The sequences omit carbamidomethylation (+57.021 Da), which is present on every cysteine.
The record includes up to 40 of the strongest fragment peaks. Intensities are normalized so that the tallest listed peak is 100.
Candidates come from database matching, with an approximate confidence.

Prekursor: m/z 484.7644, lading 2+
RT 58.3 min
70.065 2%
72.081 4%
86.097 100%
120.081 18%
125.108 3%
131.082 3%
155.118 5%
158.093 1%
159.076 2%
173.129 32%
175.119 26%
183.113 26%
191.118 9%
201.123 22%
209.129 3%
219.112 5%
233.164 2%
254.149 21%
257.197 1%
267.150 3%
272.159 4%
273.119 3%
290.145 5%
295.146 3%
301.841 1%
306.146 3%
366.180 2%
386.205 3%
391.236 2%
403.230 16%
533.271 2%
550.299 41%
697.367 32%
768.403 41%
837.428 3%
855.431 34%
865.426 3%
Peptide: LSAFFLDR
Estimated confidence: 99%
PTMs: none
Molecular formula: C46H69N11O12
Backbone bonds with an ion: 7 of 7
Source protein: UNC-45/Cro1/She4 central domain-containing protein (SMACR_08804, A0A8S8ZGG1)
Species: Sordaria macrospora
Measured neutral mass: 967.514 Da
Annotated peaks:
175.119  y1
290.145  y2
403.230  y3
550.299  y4
697.367  y5
768.403  y6
855.431  y7
201.123  b2
272.159  b3
158.093  y1-NH3
273.119  y2-NH3
386.205  y3-NH3
533.271  y4-NH3
837.428  y7-H2O
183.113  b2-H2O
254.149  b3-H2O
173.129  a2
131.082  int(SA-CO)
159.076  int(SA)
191.118  int(AF-CO)
219.112  int(AF)
267.150  int(FF-CO)
295.146  int(FF)
306.146  int(SAF)
366.180  int(AFF)
86.097  immonium L/I
120.081  immonium F

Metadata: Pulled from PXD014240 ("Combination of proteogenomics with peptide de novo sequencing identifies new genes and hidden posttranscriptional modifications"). Biological source: Sordaria macrospora. Peptides were generated by digestion with trypsin.